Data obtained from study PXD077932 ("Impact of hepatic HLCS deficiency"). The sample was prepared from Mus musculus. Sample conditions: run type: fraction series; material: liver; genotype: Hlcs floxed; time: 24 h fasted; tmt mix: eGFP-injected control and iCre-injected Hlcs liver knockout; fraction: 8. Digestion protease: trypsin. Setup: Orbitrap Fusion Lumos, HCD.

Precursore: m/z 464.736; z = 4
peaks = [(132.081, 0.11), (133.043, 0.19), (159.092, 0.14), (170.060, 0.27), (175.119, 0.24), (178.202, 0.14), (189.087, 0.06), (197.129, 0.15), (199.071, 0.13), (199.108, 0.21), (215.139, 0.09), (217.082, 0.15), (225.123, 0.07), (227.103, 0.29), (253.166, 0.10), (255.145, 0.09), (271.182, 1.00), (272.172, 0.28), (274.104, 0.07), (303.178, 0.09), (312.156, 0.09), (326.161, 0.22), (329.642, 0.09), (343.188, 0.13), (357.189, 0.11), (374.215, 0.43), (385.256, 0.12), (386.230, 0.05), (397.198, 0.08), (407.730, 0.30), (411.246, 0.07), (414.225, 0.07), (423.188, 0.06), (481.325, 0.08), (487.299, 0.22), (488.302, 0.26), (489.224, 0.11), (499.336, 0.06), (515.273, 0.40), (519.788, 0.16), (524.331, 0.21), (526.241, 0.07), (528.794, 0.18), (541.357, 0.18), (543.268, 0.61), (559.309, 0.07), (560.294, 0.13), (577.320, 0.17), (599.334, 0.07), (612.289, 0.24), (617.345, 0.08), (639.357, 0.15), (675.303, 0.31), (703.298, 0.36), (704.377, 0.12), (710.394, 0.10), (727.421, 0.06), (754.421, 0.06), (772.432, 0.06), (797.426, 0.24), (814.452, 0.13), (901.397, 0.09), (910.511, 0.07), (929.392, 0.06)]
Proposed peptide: WRAEC[Carbamidomethyl]PELSADLRPR (0.99)
Elemental formula: C79H126N26O24S | Theoretical neutral mass: 1854.9159 Da | Bond coverage: 11 of 14 | Measured neutral mass: 1854.915 Da | Order not shown by the fragments: W1-R2, A10-D11, L12-R13
Fragment matches: y4^2+ 271.182, b4 543.268, a4 515.273, b5 703.298, a5 675.303, y7^2+ 407.730, internal PE 227.103, y2 272.172, y1 175.119, y7-17 797.426, b2-17 326.161, internal PE-28 199.108, y4-17 524.331, Imm-C(cam) 133.043, y9^2+ 528.794, y4 541.357, y10^2+ 577.320, y9-18^2+ 519.788, y5-17 639.357, Imm-W 159.092, b2 343.188, y7 814.452, internal RAE 357.189, y6-17 710.394, y2-17 255.145, a7 901.397, b3-17 397.198, internal SAD 274.104, y3-17 411.246, y8-17 910.511, b4-17 526.241, b3 414.225, b7 929.392, y6 727.421, a3 386.230